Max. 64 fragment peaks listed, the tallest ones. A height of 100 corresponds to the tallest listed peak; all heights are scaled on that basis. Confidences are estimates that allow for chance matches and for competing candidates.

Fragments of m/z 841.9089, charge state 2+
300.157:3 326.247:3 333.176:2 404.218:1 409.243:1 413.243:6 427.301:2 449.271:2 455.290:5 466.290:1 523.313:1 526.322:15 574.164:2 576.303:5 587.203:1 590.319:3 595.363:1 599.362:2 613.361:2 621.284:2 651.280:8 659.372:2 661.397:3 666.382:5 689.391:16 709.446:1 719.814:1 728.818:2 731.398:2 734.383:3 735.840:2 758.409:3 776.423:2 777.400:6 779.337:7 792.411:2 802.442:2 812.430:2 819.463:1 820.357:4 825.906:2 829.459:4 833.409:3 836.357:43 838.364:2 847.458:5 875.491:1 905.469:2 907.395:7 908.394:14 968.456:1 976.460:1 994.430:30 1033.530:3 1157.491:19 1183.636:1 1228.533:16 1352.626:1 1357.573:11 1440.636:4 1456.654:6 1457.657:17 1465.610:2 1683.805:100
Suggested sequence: LIVEAYSAGQSC[+57.0215]AADK
ID confidence: near certain, 99%
Next best: none found
Molecular formula: C71H115N19O26S | Monoisotopic mass: 1681.7981 Da | Error: +3.0 ppm | Bond coverage: 11 of 15 | Observed mass: 1681.803 Da | Termini: one end was not made by the enzyme
Matched peaks: 300.157 = internal VEA | 326.247 = b3 | 333.176 = y3 | 404.218 = y4 | 413.243 = internal IVEA | 455.290 = b4 | 526.322 = b5 | 651.280 = y6 | 661.397 = a6 | 689.391 = b6 | 719.814 = y14-H2O^2 | 728.818 = y14^2 | 758.409 = b7-H2O | 776.423 = b7 | 779.337 = y7 | 819.463 = a8 | 829.459 = b8-H2O | 833.409 = prec-NH3^2 | 836.357 = y8 | 847.458 = b8 | 907.395 = y9 | 994.430 = y10 | 1157.491 = y11 | 1228.533 = y12 | 1357.573 = y13 | 1456.654 = y14

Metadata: Sample organism: Phytophthora nicotianae. The sample: material: zoospore cell body membrane fraction; time: zoospore stage; medium: V8 liquid medium, then 2% water agar for 7 days, zoospores released in water; extract: membrane-enriched (Mem-PER), SDS-PAGE gel band in-gel tryptic digest. enzyme=trypsin. Recorded on timsTOF Pro.